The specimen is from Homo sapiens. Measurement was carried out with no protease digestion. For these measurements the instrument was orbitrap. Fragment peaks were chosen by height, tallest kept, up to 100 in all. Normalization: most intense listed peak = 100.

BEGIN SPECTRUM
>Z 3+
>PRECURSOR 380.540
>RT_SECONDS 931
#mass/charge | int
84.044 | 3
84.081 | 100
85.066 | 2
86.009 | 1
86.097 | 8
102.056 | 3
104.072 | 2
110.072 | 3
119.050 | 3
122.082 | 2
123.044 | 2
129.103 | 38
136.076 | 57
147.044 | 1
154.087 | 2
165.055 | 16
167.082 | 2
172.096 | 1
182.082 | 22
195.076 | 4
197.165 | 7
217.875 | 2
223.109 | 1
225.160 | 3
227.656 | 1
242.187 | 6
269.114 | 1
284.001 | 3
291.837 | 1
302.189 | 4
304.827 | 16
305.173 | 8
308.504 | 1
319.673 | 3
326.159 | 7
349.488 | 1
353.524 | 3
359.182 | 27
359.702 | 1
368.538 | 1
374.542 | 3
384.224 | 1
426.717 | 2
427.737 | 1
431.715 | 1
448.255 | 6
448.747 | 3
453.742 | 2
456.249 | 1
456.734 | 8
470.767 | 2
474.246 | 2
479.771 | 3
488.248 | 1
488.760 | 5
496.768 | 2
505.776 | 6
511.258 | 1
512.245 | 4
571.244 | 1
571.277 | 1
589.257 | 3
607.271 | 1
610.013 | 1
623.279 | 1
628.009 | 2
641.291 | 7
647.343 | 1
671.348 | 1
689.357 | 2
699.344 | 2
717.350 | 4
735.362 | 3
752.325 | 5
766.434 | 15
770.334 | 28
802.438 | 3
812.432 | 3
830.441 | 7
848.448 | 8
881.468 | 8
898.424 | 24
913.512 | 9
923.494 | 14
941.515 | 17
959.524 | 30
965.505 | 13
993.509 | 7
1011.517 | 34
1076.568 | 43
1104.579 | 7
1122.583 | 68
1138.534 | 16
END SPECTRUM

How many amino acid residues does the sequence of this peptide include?
A total of 9 residues.

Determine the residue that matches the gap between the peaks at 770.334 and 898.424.
The difference is 128.090, which corresponds to lysine (K), residue mass 128.095.

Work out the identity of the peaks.
* 182.082 = y1+
* 269.114 = y2+
* 512.245 = y4+
* 641.291 = y5+
* 770.334 = y6+
* 898.424 = y7+
* 1011.517 = y8+
* 242.187 = b2+
* 479.771 = b8++
* 623.279 = y5-H2O+
* 752.325 = y6-H2O+
* 993.509 = y8-H2O+
* 225.160 = b2-NH3+
* 384.224 = b6-NH3++
* 427.737 = b7-NH3++
* 941.515 = b8-NH3+
* 470.767 = b8-H2O++
* 84.044 = imm E-H2O
* 84.081 = imm K-NH3
* 86.097 = imm L/I
* 102.056 = imm E
* 136.076 = imm Y

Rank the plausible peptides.
KLKEERSSY
Probability: 99%

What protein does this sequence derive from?
Structural maintenance of chromosomes protein 2 (SMC2, O95347), residues 209 to 217.

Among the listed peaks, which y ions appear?
y1, y2, y4, y5, y6, y7 and y8.